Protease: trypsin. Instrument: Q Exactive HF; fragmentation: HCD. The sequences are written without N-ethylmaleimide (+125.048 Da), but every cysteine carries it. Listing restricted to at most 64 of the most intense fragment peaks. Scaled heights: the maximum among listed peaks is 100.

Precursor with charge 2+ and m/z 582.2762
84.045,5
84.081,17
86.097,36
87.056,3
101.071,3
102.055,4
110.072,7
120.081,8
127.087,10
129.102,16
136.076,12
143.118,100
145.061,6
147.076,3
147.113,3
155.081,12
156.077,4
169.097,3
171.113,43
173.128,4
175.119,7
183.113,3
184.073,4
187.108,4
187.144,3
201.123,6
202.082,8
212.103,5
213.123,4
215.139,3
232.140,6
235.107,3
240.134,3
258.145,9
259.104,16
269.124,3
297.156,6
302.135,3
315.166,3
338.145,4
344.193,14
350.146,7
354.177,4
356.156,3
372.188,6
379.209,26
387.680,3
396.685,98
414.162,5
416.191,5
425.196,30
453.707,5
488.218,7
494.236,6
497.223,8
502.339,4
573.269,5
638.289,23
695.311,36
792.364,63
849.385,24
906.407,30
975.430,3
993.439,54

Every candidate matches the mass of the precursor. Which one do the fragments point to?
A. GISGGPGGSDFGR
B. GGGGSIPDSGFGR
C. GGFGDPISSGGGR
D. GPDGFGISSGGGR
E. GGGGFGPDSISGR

Chosen: A (GISGGPGGSDFGR). Matched b and y ions per candidate: 18 for A, 4 for B, 2 for C, 3 for D and 2 for E.

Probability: 99%
Peaks accounted for: 86.097 imm. L/I, 120.081 imm. F, 127.087 internal-GP-CO, 143.118 a2, 145.061 internal-SG, 155.081 internal-GP, 171.113 b2, 173.128 internal-IS-CO, 175.119 y1, 183.113 internal-IS-H2O, 184.073 internal-SGG-H2O, 201.123 internal-IS, 202.082 internal-SGG, 212.103 internal-GGP, 232.140 y2, 240.134 b3-H2O, 258.145 b3, 269.124 internal-GGPG, 297.156 b4-H2O, 315.166 b4, 344.193 a5, 354.177 b5-H2O, 372.188 b5, 379.209 y3, 387.680 y8-H2O++, 396.685 y8++, 414.162 internal-PGGSD, 416.191 y9-H2O++, 425.196 y9++, 453.707 y10++, 488.218 y11-H2O++, 494.236 y4, 497.223 y11++, 573.269 parent-H2O++, 638.289 y6, 695.311 y7, 792.364 y8, 849.385 y9, 906.407 y10, 975.430 y11-H2O, 993.439 y11